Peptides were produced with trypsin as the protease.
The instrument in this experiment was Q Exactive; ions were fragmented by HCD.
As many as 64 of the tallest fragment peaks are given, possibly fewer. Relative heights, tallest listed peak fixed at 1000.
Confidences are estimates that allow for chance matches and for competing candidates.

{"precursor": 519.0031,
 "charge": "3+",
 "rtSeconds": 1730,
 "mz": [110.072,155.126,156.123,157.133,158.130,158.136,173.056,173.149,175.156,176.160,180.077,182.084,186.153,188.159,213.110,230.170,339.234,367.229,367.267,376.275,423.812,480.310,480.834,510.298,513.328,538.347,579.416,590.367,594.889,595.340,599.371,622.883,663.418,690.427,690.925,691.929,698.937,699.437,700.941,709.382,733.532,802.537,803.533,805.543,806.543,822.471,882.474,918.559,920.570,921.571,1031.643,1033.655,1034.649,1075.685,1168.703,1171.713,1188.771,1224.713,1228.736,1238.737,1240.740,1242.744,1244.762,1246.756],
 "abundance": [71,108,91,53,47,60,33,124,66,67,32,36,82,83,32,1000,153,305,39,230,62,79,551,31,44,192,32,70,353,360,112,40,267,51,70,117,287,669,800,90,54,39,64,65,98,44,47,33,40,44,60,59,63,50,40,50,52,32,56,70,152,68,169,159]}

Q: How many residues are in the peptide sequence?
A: The peptide is 7 residues long.

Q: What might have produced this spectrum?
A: [TMT6plex]-HLNDLK[TMT6plex]K[TMT6plex]
Confidence: 95%

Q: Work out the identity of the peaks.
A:
- 110.072: immonium H
- 230.170: cleaved tag
- 339.234: a1
- 367.229: b1
- 367.267: y2++
- 376.275: y1
- 423.812: y3++
- 480.310: b2
- 513.328: precursor-NH3+++
- 538.347: y5++
- 590.367: b6++
- 594.889: y6++
- 709.382: b4
- 733.532: y2
- 822.471: b5
- 1075.685: y5
- 1188.771: y6

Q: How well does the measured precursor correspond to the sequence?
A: The mass error is +0.8 ppm, as the calculated m/z is 519.0027.

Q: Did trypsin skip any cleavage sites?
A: 1 found, after K6.